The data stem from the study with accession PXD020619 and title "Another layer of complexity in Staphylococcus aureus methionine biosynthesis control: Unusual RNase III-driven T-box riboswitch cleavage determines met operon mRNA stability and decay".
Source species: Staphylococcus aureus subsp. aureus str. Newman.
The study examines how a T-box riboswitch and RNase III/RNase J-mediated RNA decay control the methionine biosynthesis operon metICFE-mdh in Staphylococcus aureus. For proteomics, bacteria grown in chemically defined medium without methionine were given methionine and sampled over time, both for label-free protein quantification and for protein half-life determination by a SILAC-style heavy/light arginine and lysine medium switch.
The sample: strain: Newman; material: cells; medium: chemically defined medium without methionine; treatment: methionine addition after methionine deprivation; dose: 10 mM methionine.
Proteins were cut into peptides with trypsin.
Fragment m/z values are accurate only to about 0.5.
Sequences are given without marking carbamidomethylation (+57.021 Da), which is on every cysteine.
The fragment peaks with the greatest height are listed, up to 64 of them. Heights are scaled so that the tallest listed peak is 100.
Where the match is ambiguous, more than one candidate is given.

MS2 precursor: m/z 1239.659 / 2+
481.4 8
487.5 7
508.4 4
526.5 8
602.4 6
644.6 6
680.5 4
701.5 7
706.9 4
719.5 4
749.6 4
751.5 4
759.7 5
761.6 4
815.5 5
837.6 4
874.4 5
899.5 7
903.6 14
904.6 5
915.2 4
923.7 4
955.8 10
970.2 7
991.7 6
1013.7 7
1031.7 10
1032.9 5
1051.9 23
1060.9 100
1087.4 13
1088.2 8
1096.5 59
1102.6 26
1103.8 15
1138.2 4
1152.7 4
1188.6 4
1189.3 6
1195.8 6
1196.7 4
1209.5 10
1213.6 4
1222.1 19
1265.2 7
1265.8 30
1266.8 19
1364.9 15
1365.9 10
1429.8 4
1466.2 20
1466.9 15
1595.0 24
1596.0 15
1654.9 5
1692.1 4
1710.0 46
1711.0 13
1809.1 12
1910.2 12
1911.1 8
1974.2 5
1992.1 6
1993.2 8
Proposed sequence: WTAPLTVDETVYAQSLTDK(+8)PVK(+8)
Reliability: confident
Elemental formula: C100[13C]12H176N22[15N]4O36
Matched intensity: 71%
Cleavages seen: 13 of 21
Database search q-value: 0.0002
Measured neutral mass: 2477.303 Da
Order not shown by the fragments: W1-T2, P4-L5, E9-T10, S15-T17, K19-K22
Ion assignments:
mz,ion
1060.9,y(19)^2+
1096.5,y(20)^2+
1710.0,y(15)
1265.8,y(11)
1102.6,y(10)
1595.0,y(14)
1051.9,y(19)-18^2+
1266.8,y(11) 13C
1364.9,y(12)
1103.8,y(10) 13C
1596.0,y(14) 13C
903.6,y(8)
1087.4,y(20)-18^2+
1711.0,y(15) 13C
1809.1,y(16)
1910.2,y(17)
955.8,y(17)^2+
1031.7,y(9)
1365.9,y(12) 13C
1911.1,y(17) 13C
1993.2,b(18) 13C
487.5,y(4)
1992.1,b(18)
1195.8,b(11)-18
602.4,y(5)
1974.2,b(18)-18
904.6,y(8) 13C
1213.6,b(11)
1429.8,b(13)-18
751.5,b(7)-18
1692.1,y(15)-18